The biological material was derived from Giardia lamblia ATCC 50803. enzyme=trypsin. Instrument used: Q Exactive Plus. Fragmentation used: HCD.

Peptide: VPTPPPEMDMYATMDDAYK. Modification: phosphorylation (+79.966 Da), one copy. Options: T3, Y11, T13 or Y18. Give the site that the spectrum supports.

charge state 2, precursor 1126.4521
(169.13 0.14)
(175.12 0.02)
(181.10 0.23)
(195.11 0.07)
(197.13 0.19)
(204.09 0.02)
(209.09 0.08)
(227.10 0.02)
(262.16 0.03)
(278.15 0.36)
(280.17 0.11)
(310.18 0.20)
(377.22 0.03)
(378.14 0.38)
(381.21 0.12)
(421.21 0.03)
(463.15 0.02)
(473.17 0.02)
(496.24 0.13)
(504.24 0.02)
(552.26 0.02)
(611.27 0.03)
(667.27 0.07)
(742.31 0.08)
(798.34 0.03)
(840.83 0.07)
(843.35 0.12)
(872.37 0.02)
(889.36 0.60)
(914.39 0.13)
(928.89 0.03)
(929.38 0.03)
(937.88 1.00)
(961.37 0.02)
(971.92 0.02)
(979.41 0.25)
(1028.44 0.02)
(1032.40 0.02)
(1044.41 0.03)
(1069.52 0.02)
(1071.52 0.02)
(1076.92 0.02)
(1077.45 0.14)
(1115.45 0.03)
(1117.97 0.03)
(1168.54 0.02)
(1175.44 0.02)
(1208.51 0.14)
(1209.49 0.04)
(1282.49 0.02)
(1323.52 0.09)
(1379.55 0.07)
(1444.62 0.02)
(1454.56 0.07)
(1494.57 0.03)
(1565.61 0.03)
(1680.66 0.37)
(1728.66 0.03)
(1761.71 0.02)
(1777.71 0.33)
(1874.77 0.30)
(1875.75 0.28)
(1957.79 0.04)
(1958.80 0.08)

The site is T3: VPT(+79.97)PPPEMDMYATMDDAYK. Judged by b3 at 378.14, y15++ at 889.36 and y16++ at 937.88, the fit is to T3 and not to Y11. A modification at T3 accounts for b3 at 378.14, y15++ at 889.36 and y16++ at 937.88, whereas one at T13 does not. Looking at b3 at 378.14, y15++ at 889.36 and y16++ at 937.88, the match is with T3, not with Y18.

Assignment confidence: 0.99
Peak assignments:
mz,ion
169.13,a2
195.11,internal PP
197.13,b2
209.09,internal PE-H2O
227.10,internal PE
280.17,b3-H3PO4
310.18,y2
377.22,b4-H3PO4
378.14,b3
381.21,y3
421.21,internal PPPE
463.15,internal TMDD
473.17,internal PEMD
496.24,y4
611.27,y5
667.27,internal PPPEMD
742.31,y6
798.34,b7
840.83,y14++
843.35,y7
889.36,y15++
914.39,y8
928.89,y16-H2O++
929.38,b8
937.88,y16++
979.41,y17-H3PO4++
1044.41,b9
1076.92,y18++
1077.45,y9
1175.44,b10
1208.51,y10
1323.52,y11
1454.56,y12
1565.61,y13-H2O
1680.66,y14
1777.71,y15
1874.77,y16
1957.79,y17-H3PO4
1958.80,y17-H3PO4 M+1